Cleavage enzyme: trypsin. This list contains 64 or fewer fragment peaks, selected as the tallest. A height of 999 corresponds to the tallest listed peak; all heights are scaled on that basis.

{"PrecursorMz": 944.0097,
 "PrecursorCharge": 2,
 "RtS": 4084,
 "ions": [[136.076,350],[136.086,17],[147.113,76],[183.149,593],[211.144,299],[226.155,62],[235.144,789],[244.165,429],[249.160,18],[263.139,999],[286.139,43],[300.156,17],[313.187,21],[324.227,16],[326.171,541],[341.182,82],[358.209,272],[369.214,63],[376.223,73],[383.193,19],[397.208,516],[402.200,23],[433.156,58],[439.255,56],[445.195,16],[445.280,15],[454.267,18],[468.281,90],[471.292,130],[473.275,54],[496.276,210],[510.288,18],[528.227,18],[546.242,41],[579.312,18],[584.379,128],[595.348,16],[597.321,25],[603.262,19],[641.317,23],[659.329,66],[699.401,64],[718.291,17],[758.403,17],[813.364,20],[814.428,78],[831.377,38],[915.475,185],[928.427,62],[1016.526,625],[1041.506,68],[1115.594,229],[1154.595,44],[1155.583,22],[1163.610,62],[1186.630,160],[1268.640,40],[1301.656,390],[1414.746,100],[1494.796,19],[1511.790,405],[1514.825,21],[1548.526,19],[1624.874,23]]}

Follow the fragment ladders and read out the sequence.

The precursor ion (m/z 944.0097, charge 2+) has a neutral mass of 1886.005 Da.

y ladder, starting at 19.018 for water plus a proton, read from the C-terminus:
y1 147.113: +128.095 = K
y2 244.165: +97.052 = P
y3 358.209: +114.044 = N
y4 471.292: +113.083 = L/I
y5 584.379: +113.087 = L/I
y6 699.401: +115.022 = D
y7 814.428: +115.027 = D
y8 915.475: +101.047 = T
y9 1016.526: +101.051 = T
y10 1115.594: +99.068 = V
y11 1186.630: +71.036 = A
y12 1301.656: +115.026 = D
y13 1414.746: +113.090 = L/I
y14 1511.790: +97.044 = P
y15 1624.874: +113.084 = L/I
What remains between the final y ion and the whole peptide (MH+)? 262.14 = a gap that fits V + Y (order open)

b series, read from the N-terminus, starting from a proton (1.007):
b2 263.139: +262.132 = a gap that fits V + Y (order open)
b3 376.223: +113.084 = L/I
b4 473.275: +97.052 = P

From these steps alone: {262.132}LPLDAVTTDDLLNPK. Any L could be I.

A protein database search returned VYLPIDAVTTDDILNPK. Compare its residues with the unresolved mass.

Gap 262.132 -> VY (262.132)
The peptide's calculated mass is 1886.004 Da.

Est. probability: 0.99
Fragment ions: 136.08 -> immonium Y | 147.11 -> y1 | 183.15 -> int LP-CO | 211.14 -> int LP | 226.16 -> y2-H2O | 235.14 -> a2 | 244.17 -> y2 | 263.14 -> b2 | 286.14 -> int DAV | 300.16 -> int IDA | 324.23 -> int LPI | 326.17 -> int PID | 341.18 -> y3-NH3 | 358.21 -> y3 | 376.22 -> b3 | 397.21 -> int PIDA | 433.16 -> int TTDD | 439.26 -> int LPID | 445.20 -> int TDDI | 445.28 -> a4 | 454.27 -> y4-NH3 | 471.29 -> y4 | 473.28 -> b4 | 496.28 -> int PIDAV | 584.38 -> y5 | 597.32 -> int PIDAVT | 699.40 -> y6 | 814.43 -> y7 | 915.48 -> y8 | 1016.53 -> y9 | 1115.59 -> y10 | 1186.63 -> y11 | 1301.66 -> y12 | 1414.75 -> y13 | 1511.79 -> y14 | 1624.87 -> y15